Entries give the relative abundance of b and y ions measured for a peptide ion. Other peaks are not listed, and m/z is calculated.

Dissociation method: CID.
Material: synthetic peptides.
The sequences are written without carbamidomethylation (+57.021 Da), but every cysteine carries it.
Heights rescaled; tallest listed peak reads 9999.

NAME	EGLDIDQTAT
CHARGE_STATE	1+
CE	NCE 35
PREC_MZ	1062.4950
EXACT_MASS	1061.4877
# Ion m/z | Int. | annotation
415.1823 | 300 | b(4)
420.2089 | 300 | y(4)
528.2664 | 600 | b(5)
535.2358 | 500 | y(5)
643.2933 | 1000 | b(6)
648.3199 | 200 | y(6)
763.3469 | 200 | y(7)
771.3519 | 2199 | b(7)
872.3996 | 3601 | b(8)
876.4309 | 200 | y(8)
943.4367 | 9999 | b(9)

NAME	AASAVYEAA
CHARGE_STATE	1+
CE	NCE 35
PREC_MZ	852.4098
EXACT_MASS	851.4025
# Ion m/z | Int. | annotation
301.1506 | 100 | b(4)
400.2191 | 400 | b(5)
453.1980 | 1700 | y(4)
552.2664 | 400 | y(5)
563.2824 | 900 | b(6)
692.3250 | 1000 | b(7)
710.3356 | 500 | y(7)
763.3621 | 9999 | b(8)

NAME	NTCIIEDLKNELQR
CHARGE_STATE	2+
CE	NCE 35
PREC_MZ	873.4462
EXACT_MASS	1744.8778
# Ion m/z | Int. | annotation
303.1775 | 519 | y(2)
376.1285 | 2208 | b(3)
416.2616 | 1559 | y(3)
450.7667 | 130 | y(7)++
489.2126 | 1817 | b(4)
545.3042 | 1948 | y(4)
572.8015 | 519 | y(9)++
601.2977 | 390 | b(10)++
602.2966 | 1559 | b(5)
629.3435 | 1169 | y(10)++
659.3471 | 8310 | y(5)
685.8856 | 1428 | y(11)++
722.3610 | 260 | b(12)++
731.3392 | 649 | b(6)
765.9009 | 4416 | y(12)++
786.3903 | 909 | b(13)++
787.4421 | 5454 | y(6)
816.4247 | 2467 | y(13)++
846.3662 | 2467 | b(7)
900.5261 | 8700 | y(7)
959.4503 | 1688 | b(8)
1015.5531 | 6884 | y(8)
1087.5452 | 519 | b(9)
1144.5957 | 9999 | y(9)
1201.5881 | 779 | b(10)
1257.6797 | 8832 | y(10)
1330.6307 | 1299 | b(11)
1370.7638 | 2077 | y(11)
1443.7148 | 649 | b(12)
1530.7944 | 519 | y(12)
1571.7734 | 909 | b(13)

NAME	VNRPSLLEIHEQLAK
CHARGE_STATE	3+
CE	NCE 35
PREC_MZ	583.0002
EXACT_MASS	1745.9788
# Ion m/z | Int. | annotation
214.1186 | 100 | b(2)
218.1499 | 600 | y(2)
234.1399 | 200 | b(4)++
331.2340 | 500 | y(3)
334.1979 | 200 | b(6)++
363.2007 | 5400 | y(6)++
370.2197 | 800 | b(3)
390.7400 | 1100 | b(7)++
419.7427 | 4299 | y(7)++
455.2613 | 2199 | b(8)++
459.2926 | 1300 | y(4)
467.2725 | 400 | b(4)
484.2640 | 900 | y(8)++
511.8033 | 600 | b(9)++
540.8060 | 1100 | y(9)++
554.3045 | 900 | b(5)
588.3351 | 2400 | y(5)
597.3481 | 400 | y(10)++
640.8641 | 200 | y(11)++
644.8541 | 1899 | b(11)++
667.3886 | 2600 | b(6)
689.3904 | 1500 | y(12)++
708.8834 | 4699 | b(12)++
725.3940 | 7900 | y(6)
765.4254 | 7402 | b(13)++
767.4410 | 600 | y(13)++
780.4727 | 2199 | b(7)
800.9439 | 9999 | b(14)++
824.4625 | 900 | y(14)++
838.4781 | 2600 | y(7)
909.5153 | 7900 | b(8)
967.5208 | 1500 | y(8)
1022.5993 | 3501 | b(9)
1080.6047 | 200 | y(9)
1159.6582 | 200 | b(10)